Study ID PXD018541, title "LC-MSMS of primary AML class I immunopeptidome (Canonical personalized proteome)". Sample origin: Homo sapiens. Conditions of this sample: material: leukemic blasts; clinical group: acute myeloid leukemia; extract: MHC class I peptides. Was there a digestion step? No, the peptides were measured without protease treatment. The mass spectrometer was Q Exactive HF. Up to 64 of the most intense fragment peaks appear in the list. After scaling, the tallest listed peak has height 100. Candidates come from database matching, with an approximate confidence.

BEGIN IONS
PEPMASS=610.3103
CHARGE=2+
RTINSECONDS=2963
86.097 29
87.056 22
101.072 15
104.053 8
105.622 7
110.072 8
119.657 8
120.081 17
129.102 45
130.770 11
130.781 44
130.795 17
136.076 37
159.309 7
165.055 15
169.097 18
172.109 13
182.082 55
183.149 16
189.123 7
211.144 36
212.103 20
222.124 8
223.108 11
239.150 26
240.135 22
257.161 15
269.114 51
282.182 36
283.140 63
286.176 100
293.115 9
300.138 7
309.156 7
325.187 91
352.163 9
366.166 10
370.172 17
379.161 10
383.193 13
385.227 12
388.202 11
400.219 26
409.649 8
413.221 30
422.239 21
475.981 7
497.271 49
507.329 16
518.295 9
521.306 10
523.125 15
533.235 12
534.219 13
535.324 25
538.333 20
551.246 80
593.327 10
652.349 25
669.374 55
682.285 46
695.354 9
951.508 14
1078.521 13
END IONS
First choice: KQPAIMPGQSY - firm
Calculated monoisotopic mass: 1218.6067 Da; Precursor error: -0.5 ppm; Matched intensity: 46%; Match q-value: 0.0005; Protein: Heterogeneous nuclear ribonucleoprotein L (HNRNPL, P14866); Residues: 455-465; Protein's organism: Homo sapiens; Measured neutral mass: 1218.606 Da; Order not shown by the fragments: K1-Q2, P3-I5, P7-Q9
Fragment assignments:
mz,ion
182.082,y1 +Y
269.114,y2 +S
551.246,y5 +PGQ
682.285,y6 +M
257.161,b2 +KQ
538.333,b5 +PAI
669.374,b6 +M
951.508,b9 +PGQ
379.161,y3-H2O
533.235,y5-H2O
534.219,y5-NH3
239.150,b2-H2O
240.135,b2-NH3
521.306,b5-NH3
652.349,b6-NH3
282.182,int. PAI
283.140,int. PGQ
370.172,int. PGQS
413.221,int. PAIM
86.097,immonium L/I
101.072,immonium Q
104.053,immonium M
136.076,immonium Y